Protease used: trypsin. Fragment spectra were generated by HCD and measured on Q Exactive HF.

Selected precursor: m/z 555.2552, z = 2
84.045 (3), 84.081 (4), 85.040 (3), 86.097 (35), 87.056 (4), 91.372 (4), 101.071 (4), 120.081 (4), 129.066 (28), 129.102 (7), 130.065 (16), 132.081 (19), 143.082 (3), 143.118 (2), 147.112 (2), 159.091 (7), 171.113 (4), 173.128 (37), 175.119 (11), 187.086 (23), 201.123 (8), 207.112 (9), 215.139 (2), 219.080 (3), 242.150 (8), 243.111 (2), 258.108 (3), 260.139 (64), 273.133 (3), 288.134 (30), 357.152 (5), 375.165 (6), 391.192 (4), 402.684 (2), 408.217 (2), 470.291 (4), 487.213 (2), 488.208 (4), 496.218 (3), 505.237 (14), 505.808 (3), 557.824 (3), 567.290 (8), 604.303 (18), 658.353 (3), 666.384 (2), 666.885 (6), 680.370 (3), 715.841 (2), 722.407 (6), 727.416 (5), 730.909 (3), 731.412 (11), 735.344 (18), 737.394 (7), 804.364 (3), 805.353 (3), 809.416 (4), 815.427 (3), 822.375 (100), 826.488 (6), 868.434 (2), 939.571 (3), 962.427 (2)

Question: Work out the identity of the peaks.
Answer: y_1 (175.119) | y_3 (391.192) | y_4 (505.237) | y_5 (604.303) | y_6 (735.344) | y_7 (822.375) | b_2 (288.134) | b_3 (375.165) | y_4-NH3 (488.208) | y_7-H2O (804.364) | y_7-NH3 (805.353) | y_7-H2O²⁺ (402.684) | y_8-NH3²⁺ (496.218) | b_3-H2O (357.152) | a_2 (260.139) | internal SM (219.080) | imm E-H2O (84.045) | imm N (87.056) | imm W (159.091)

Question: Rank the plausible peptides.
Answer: {"TWSMVNSER": "99%"}
Probably mixed in: GALMGLPDAHK, charge 2, m/z 555.29; its peaks: b_2 (129.066) | y_1 (147.112) | b_3 (242.150) | y_5 (567.290) | y_6 (680.370) | y_7 (737.394) | y_8 (868.434)